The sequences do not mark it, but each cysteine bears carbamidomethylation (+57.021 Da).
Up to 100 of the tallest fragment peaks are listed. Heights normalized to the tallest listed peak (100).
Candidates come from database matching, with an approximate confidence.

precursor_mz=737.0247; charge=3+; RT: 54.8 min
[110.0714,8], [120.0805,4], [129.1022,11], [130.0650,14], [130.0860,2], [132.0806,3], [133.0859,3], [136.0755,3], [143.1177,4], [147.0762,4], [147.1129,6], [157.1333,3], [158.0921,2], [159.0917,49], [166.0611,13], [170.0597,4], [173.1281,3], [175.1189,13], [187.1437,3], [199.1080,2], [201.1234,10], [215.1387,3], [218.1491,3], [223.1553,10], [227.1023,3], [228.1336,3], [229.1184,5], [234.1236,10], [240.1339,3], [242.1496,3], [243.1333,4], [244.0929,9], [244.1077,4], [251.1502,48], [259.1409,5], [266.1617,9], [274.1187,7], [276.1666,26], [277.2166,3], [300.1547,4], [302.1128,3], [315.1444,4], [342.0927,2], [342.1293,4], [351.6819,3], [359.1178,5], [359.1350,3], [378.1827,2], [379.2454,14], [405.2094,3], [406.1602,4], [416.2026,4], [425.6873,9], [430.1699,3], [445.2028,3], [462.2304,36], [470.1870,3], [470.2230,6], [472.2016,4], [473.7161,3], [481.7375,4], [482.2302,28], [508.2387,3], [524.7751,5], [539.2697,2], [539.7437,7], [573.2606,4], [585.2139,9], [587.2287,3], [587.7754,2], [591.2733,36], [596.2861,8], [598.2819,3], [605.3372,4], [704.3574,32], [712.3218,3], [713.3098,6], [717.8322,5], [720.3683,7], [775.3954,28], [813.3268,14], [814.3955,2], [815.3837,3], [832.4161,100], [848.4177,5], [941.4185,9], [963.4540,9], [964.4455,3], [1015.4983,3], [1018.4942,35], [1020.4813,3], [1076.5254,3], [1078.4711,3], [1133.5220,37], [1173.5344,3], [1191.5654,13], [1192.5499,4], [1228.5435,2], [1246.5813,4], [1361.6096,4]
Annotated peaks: y1 +R (175.12), y2 +T (276.17), y3 +E (405.21), y4 +G (462.23), y5 +E (591.27), y6 +L (704.36), y7 +A (775.40), y8 +G (832.42), y9 +W (1018.49), y10 +D (1133.52), b2 +LH (251.15), b3 +K (379.25), b5 +PE (605.34), b6 +N(+0.98) (720.37), b8 +QD (963.45), b8++ (482.23), b10 +ID (1191.57), b10++ (596.29), b12++ +WG (717.83), y1-NH3 (158.09), y2-NH3 (259.14), y4-NH3 (445.20), y5-H2O (573.26), y8-NH3 (815.38), b6-H2O++ (351.68), b7-NH3++ (416.20), b8-NH3++ (473.72), b10-NH3++ (587.78), a2 (223.16), PE-CO internal (199.11), DI-CO internal (201.12), LE-CO internal (215.14), PE internal (227.10), DI internal (229.12), GAL internal (242.15), LE internal (243.13), N(+0.98)Q internal (244.09), WG internal (244.11), HK internal (266.16), DW-CO internal (274.12), LEG internal (300.15), DW internal (302.11), WGA internal (315.14), PEN(+0.98) internal (342.13), N(+0.98)QD internal (359.12), DWG internal (359.14), DWGA internal (430.17), PEN(+0.98)Q internal (470.19), KPEN(+0.98) internal (470.22), N(+0.98)QDI internal (472.20), PEN(+0.98)QD internal (585.21), imm H (110.07), imm W (159.09)
Putative peptide: LHKPEN(+0.98)QDIDWGALEGETR, probability 95%
Theoretical neutral mass: 2208.0447 Da; Explained intensity: 76%; Protein match: Plastin-2 (LCP1, P13796); Location: 377-395; Species: Homo sapiens; Measured neutral mass: 2208.052 Da; Residues whose order the peaks leave open: L1-H2, P4-E5, Q7-D8

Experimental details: Sample organism: Homo sapiens. Conditions of this sample: clinical group: histologically normal; time: adult; material: B cells; extract: basic reversed-phase peptide fractionation; method: basic reversed-phase fractionation, LTQ Orbitrap Elite; fraction: 06. Ions fragmented via HCD.